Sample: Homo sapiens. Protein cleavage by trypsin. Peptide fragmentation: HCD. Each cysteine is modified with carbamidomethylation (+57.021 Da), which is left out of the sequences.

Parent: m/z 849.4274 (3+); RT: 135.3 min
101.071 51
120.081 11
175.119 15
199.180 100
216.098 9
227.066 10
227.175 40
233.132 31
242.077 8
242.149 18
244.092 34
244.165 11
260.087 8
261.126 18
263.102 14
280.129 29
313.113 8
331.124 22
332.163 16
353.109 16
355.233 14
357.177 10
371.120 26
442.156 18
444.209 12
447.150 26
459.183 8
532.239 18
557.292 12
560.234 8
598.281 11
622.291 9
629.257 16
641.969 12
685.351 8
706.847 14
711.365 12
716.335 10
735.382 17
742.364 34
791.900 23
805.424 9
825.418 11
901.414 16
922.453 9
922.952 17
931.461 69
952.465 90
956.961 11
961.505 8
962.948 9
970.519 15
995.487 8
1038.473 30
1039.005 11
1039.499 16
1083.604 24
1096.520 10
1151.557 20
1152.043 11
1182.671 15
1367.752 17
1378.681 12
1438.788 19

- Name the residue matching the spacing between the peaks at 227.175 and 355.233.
  The spacing of 128.058 matches glutamine (Q), whose residue mass is 128.059.

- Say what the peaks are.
  199.180 = a2, 931.461 = y17 2+, 101.071 = imm Q, 227.175 = b2, 1038.473 = y9, 280.129 = y2, 331.124 = internal QDS, 1151.557 = y10, 922.952 = y17-NH3 2+, 901.414 = y8, 1039.499 = y20 2+ iso1, 263.102 = y2-NH3, 355.233 = b3, 1378.681 = y12, 444.209 = internal LQDS, 557.292 = b5, 1152.043 = y22-NH3 2+, 120.081 = imm F, 1039.005 = y20 2+, 825.418 = y15 2+, 598.281 = internal PDGTLN, 716.335 = y6, 1096.520 = y21 2+, 357.177 = internal LQD, 922.453 = y17-H2O 2+, 216.098 = internal SGA, 995.487 = y19 2+, 242.077 = internal DSG-H2O, 260.087 = internal DSG, 685.351 = b7, 313.113 = internal QDS-H2O

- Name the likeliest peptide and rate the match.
  1. LLQDSGAPDGTLNIIHGQHEAVNF (confidence 0.99)

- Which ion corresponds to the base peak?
  m/z 199.180 represents a2, namely the first 2 residues (LL), charge 1+, minus CO.